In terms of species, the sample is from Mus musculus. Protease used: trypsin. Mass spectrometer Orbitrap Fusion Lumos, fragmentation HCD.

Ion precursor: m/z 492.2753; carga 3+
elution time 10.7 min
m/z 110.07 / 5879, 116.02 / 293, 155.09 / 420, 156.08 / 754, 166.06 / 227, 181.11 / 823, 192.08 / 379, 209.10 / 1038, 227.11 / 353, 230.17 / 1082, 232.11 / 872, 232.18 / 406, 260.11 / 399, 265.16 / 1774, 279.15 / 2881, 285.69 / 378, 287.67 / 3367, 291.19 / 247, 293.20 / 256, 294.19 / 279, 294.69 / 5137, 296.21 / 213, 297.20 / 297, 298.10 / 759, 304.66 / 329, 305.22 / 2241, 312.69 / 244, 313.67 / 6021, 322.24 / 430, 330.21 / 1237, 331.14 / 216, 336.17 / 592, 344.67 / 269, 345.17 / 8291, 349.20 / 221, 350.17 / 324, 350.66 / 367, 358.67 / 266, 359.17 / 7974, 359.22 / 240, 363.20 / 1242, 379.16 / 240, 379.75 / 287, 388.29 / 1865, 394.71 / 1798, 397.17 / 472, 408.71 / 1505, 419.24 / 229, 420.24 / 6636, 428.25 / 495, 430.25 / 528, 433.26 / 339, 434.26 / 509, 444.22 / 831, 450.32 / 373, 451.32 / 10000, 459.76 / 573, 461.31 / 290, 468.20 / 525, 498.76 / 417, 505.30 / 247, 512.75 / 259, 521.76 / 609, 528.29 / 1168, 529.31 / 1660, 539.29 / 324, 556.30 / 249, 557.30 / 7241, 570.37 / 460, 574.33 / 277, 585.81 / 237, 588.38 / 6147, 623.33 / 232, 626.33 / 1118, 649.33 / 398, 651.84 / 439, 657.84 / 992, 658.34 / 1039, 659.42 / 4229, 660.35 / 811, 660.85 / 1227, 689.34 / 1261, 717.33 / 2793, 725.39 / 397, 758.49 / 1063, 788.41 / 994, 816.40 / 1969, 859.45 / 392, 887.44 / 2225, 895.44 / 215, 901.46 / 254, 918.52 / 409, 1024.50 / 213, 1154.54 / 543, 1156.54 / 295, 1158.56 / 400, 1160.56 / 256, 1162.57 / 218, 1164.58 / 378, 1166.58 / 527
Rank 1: (tmtpro)-DHC(cam)VAHK(tmtpro)
Assignment confidence: confident, 99%
Elemental formula: C51[13C]14H105N15[15N]4O17S | Matched intensity: 64% | Bond coverage: 6 of 6 | Protein: Cytochrome b-c1 complex subunit 6, mitochondrial (Uqcrh, P99028) | Residues: 77-83 | Protein's organism: Mus musculus | Precursor neutral mass: 1473.804 Da
Peaks accounted for:
mz,ion
110.07,immonium H
181.11,int. AH-CO
209.10,int. AH
232.11,int. C(cam)V-CO
260.11,int. C(cam)V
279.15,b2++
294.69,y2++
298.10,int. HC(cam)
305.22,intact tag
330.21,y3++
331.14,int. C(cam)VA
350.17,b3-H2O++
359.17,b3++
379.75,y4++
397.17,int. HC(cam)V
408.71,b4++
420.24,b1
444.22,b5++
451.32,y1
459.76,y5++
468.20,int. HC(cam)VA
512.75,b6++
528.29,y6++
529.31,a2
539.29,b2-H2O
557.30,b2
570.37,y2-H2O
588.38,y2
659.42,y3
689.34,a3
717.33,b3
758.49,y4
788.41,a4
816.40,b4
859.45,a5
887.44,b5
918.52,y5
1024.50,b6